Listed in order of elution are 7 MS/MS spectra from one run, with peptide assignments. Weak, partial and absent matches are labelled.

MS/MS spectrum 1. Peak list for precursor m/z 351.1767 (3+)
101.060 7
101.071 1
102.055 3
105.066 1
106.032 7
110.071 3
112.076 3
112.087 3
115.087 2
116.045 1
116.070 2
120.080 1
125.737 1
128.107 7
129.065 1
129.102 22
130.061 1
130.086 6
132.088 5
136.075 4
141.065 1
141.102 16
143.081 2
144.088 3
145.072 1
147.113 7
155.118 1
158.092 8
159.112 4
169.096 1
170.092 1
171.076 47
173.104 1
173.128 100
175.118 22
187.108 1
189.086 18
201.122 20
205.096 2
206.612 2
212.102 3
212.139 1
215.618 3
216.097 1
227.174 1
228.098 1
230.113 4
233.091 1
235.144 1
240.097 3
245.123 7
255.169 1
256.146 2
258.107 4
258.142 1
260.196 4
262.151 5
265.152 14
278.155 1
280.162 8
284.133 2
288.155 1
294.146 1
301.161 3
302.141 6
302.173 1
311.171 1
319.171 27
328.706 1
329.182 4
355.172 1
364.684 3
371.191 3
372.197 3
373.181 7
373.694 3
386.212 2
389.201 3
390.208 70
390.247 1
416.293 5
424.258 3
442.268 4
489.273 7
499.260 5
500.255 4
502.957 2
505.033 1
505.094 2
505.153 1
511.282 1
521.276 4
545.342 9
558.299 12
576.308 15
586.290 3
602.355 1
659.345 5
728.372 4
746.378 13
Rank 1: GASLLSNM(+15.99)SR
ID confidence: favoured
Assigned peaks: y1 +R = 175.118 | y2 +S = 262.151 | y3++ +M(+15.99) = 205.096 | b2 +GA = 129.065 | b3 +S = 216.097 | b4 +L = 329.182 | b5 +L = 442.268 | y1-NH3 = 158.092 | y2-NH3 = 245.123 | y6-CH4SO = 659.345 | b4-H2O = 311.171 | b5-H2O = 424.258 | b6-H2O = 511.282 | a2 = 101.071 | immonium R-NH3 = 112.087

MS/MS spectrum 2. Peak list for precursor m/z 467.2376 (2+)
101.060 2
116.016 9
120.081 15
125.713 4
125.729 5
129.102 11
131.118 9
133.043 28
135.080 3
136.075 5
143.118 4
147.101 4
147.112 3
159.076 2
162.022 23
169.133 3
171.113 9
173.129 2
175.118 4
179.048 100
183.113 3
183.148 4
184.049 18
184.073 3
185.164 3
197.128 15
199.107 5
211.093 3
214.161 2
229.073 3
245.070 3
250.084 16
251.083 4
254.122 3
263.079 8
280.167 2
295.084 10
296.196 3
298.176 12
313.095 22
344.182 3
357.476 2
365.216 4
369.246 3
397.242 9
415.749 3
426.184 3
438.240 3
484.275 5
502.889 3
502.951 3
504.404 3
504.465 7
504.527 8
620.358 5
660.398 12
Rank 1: TPVVSISAC(+57.02)
ID confidence: secure
Assigned peaks: y1 +C(+57.02) = 179.048 | y2 +A = 250.084 | b2 +TP = 199.107 | b3 +V = 298.176 | b4 +V = 397.242 | b5 +S = 484.275 | b3-H2O = 280.167 | a2 = 171.113 | a4 = 369.246 | PVV internal = 296.196 | immonium C(cam) = 133.043

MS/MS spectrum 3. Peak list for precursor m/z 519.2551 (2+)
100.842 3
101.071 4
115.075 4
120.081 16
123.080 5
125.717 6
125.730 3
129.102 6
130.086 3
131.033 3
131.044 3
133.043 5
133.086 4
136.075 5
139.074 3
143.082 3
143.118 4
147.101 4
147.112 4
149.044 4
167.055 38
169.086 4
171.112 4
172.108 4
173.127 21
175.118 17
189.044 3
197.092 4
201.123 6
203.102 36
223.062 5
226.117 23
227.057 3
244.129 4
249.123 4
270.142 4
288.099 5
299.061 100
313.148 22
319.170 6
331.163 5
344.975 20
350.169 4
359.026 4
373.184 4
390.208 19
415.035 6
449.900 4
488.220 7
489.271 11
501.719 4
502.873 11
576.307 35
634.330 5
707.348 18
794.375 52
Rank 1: (+43.01)-SISMSVAGSR
ID confidence: probable
Assigned peaks: y1 +R = 175.118 | y3 +GS = 319.170 | y4 +A = 390.208 | y5 +V = 489.271 | y6 +S = 576.307 | y7 +M = 707.348 | y8 +S = 794.375 | b1 +(+43.01)-S = 131.044 | b2 +I = 244.129 | b3 +S = 331.163 | y4-NH3 = 373.184 | b2-H2O = 226.117 | b3-H2O = 313.148

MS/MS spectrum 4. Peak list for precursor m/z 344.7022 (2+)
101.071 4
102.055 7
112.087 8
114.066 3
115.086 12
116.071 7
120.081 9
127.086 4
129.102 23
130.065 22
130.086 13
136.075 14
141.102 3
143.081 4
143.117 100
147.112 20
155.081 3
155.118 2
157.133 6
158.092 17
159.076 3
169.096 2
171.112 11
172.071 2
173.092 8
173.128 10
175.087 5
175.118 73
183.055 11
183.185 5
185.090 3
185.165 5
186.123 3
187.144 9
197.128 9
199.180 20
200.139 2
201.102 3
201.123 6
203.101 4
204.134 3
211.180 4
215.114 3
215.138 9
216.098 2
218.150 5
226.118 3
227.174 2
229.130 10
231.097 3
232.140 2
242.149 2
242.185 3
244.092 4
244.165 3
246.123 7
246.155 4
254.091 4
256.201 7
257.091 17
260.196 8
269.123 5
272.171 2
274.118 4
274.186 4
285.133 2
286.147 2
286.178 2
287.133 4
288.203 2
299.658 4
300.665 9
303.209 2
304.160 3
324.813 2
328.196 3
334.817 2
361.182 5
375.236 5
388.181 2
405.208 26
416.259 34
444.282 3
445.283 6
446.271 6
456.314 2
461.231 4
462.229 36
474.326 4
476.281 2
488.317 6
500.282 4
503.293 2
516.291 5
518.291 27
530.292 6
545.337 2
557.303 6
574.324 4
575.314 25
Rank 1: not identified

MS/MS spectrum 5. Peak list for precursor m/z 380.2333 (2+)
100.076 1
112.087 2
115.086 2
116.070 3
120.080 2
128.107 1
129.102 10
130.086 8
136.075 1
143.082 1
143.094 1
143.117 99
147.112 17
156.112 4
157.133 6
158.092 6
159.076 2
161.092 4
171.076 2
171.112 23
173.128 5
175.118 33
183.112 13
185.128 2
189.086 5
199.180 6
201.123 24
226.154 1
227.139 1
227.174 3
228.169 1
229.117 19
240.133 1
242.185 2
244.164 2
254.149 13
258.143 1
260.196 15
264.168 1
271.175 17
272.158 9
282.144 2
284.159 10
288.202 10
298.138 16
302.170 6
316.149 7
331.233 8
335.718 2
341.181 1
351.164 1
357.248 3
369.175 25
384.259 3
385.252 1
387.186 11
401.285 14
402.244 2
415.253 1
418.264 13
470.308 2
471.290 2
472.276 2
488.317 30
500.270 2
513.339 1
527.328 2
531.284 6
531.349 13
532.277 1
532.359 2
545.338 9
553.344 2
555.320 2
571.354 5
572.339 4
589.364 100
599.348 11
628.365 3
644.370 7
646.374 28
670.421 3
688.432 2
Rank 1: IDLSAIK
ID confidence: probable
Assigned peaks: y1 +K = 147.112 | y2 +I = 260.196 | y3 +A = 331.233 | y4 +S = 418.264 | y5 +L = 531.349 | y6 +D = 646.374 | b2 +ID = 229.117 | b5 +LSA = 500.270 | y1-H2O = 129.102 | y1-NH3 = 130.086 | y2-H2O = 242.185 | y5-H2O = 513.339 | y6-H2O = 628.365 | a2 = 201.123 | a5 = 472.276 | LSA-H2O internal = 254.149 | LSA internal = 272.158 | DLS-H2O internal = 298.138 | DLS internal = 316.149 | DLSA internal = 387.186

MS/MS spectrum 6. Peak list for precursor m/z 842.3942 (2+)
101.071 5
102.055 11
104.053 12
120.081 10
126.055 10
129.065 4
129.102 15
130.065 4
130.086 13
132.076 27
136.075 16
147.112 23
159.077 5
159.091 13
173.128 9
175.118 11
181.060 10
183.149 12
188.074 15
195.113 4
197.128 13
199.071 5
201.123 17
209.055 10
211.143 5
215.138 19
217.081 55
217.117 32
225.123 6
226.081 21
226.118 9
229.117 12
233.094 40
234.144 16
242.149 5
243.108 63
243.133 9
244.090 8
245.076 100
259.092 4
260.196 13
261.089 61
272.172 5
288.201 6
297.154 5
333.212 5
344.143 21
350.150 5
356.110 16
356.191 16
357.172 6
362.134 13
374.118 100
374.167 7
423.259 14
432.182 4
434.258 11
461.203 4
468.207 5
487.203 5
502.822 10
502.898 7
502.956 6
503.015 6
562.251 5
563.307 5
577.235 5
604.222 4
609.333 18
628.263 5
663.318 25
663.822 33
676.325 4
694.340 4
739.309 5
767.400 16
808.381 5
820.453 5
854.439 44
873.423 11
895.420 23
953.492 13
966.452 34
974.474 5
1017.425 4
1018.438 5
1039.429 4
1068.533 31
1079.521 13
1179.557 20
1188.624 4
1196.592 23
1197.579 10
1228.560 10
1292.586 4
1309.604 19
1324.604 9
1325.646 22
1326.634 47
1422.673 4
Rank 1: MEIN(+0.98)DLASNMETVSK via the M+1 peak
ID confidence: favoured
Alternative assignments: MEINDLASNMETVSK via the M+2 peak (outside chance)
The extra dalton could be deamidation or an isotope peak.
Assigned peaks for the leading candidate: y1 +K = 147.112 | y2 +S = 234.144 | y3 +V = 333.212 | y4 +T = 434.258 | y5 +E = 563.307 | y6 +M = 694.340 | y7 +N = 808.381 | y8 +S = 895.420 | y9 +A = 966.452 | y13 = 1422.673 | b2 +ME = 261.089 | b5 +IN(+0.98)D = 604.222 | y1-H2O = 129.102 | y1-NH3 = 130.086 | y2-NH3 = 217.117 | y6-H2O = 676.325 | a2 = 233.094 | IN(+0.98)D internal = 344.143 | MET internal = 362.134 | METV internal = 461.203 | immonium E = 102.055 | immonium M = 104.053

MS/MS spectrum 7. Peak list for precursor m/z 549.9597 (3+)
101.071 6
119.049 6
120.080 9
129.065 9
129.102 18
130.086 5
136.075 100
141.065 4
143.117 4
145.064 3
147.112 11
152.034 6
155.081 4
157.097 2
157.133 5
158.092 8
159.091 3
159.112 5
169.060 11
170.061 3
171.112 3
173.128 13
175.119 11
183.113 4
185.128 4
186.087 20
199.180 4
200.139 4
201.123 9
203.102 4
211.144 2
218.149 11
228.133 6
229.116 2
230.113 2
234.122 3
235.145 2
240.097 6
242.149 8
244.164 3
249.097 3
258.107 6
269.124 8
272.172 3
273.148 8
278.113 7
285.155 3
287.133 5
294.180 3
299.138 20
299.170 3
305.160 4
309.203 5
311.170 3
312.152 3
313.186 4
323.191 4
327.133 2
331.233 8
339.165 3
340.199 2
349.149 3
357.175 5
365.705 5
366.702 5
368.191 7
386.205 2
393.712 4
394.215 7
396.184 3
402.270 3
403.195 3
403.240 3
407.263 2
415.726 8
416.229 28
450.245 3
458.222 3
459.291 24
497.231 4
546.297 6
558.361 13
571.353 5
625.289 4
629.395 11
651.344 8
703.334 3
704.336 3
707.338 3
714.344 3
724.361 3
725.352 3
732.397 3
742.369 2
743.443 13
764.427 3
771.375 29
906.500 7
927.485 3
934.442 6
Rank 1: GQTVQ(+0.98)QVYNAVGALAK
ID confidence: uncertain
Alternative assignments: GQTVQQ(+0.98)VYNAVGALAK (uncertain)
The doubt is over which residue is modified.
Assigned peaks for the leading candidate: y1 +K = 147.112 | y2 +A = 218.149 | y3 +L = 331.233 | y4 +A = 402.270 | y5 +G = 459.291 | y6 +V = 558.361 | y7 +A = 629.395 | y8 +N = 743.443 | y9 +Y = 906.500 | b2 +GQ = 186.087 | b3 +T = 287.133 | b4 +V = 386.205 | b7 +Q(+0.98)QV = 742.369 | y1-H2O = 129.102 | y1-NH3 = 130.086 | y2-H2O = 200.139 | y2-NH3 = 201.123 | b2-NH3 = 169.060 | b3-H2O = 269.124 | b4-H2O = 368.191 | b5-H2O = 497.231 | b6-H2O = 625.289 | b7-H2O = 724.361 | a2 = 158.092 | GA internal = 129.065 | AV-CO internal = 143.117 | VG internal = 157.097 | AL-CO internal = 157.133 | AV internal = 171.112 | AL internal = 185.128 | QV internal = 228.133 | VQ(+0.98) internal = 229.116 | QT internal = 230.113 | GAL internal = 242.149 | Q(+0.98)Q internal = 258.107 | YN internal = 278.113 | NAV internal = 285.155 | AVGA internal = 299.170 | GALA internal = 313.186 | YNA internal = 349.149 | VQ(+0.98)Q internal = 357.175 | QTVQ(+0.98) internal = 458.222 | immonium Q = 101.071 | immonium Y = 136.075

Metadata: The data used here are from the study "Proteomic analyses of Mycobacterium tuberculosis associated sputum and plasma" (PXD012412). The study's record names Mycobacterium tuberculosis and Homo sapiens. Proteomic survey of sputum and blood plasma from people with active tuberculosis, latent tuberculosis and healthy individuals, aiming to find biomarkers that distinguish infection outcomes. Digestion of the proteins employed trypsin. How were the spectra acquired? On Q Exactive, using HCD.